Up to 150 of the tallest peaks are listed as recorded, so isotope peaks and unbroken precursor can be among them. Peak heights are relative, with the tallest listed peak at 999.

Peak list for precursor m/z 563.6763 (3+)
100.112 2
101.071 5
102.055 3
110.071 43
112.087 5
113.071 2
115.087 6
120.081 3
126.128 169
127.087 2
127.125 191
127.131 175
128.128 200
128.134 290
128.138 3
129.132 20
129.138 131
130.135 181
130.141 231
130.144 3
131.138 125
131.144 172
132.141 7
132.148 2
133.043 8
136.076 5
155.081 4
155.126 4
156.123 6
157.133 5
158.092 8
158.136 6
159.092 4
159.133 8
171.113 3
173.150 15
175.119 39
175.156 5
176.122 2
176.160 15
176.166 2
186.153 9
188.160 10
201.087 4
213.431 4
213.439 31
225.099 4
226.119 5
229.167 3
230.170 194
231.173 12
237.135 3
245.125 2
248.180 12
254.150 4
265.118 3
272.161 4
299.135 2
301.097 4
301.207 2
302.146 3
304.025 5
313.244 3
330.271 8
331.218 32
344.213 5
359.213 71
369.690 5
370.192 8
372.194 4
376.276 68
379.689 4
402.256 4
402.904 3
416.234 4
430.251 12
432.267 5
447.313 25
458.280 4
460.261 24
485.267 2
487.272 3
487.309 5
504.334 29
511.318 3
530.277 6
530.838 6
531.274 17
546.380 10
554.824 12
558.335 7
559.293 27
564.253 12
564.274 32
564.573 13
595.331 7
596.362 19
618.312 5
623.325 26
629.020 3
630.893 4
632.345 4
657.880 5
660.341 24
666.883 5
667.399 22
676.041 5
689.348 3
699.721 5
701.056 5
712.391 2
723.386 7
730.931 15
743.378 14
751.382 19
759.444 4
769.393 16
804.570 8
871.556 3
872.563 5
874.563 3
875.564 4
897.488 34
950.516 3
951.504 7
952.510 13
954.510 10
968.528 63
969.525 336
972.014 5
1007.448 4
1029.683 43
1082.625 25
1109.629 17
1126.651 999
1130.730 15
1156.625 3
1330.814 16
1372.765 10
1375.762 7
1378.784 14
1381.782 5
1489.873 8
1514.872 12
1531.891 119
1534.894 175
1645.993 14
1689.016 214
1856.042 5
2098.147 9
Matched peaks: 128.134 reporter ion, 130.141 reporter ion, 1689.016 prec, 128.128 reporter ion, 230.170 tag ion, 127.125 reporter ion, 130.135 reporter ion, 127.131 reporter ion, 131.144 reporter ion, 126.128 reporter ion, 129.138 reporter ion, 131.138 reporter ion, 359.213 b1, 376.276 y1, 1029.683 y5, 331.218 a1, 559.293 b3, 660.341 b4, 129.132 reporter ion, 1330.814 y8, 1130.730 y6, 231.173 tag ion iso1, 430.251 b2, 804.570 y3, 132.141 reporter ion iso1, 101.071 immonium Q, 632.345 a4, 402.256 a2, 128.138 reporter ion, 102.055 immonium E, 130.144 reporter ion, 132.148 reporter ion iso1
Shortlist:
1. [TMT6plex]-EAETPQAK[TMT6plex]K[TMT6plex], probability 0.90
Elemental formula: C66[13C]12H132N15[15N]3O22 | Monoisotopic mass: 1688.0077 Da | From protein: Nucleolar and coiled-body phosphoprotein 1 (NOLC1, Q14978) | Residues: 594-602 | Measured neutral mass: 1688.007 Da

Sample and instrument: Sample origin: Homo sapiens. Sample conditions: material: esophageal biopsy; multiplexed: Barrett's esophagus, paired adjacent normal and non-Barrett's control biopsies. Digest: trypsin. The instrument was Q Exactive HF-X. Multiply charged fragments may be listed at their singly charged m/z, since the data were charge-deconvoluted.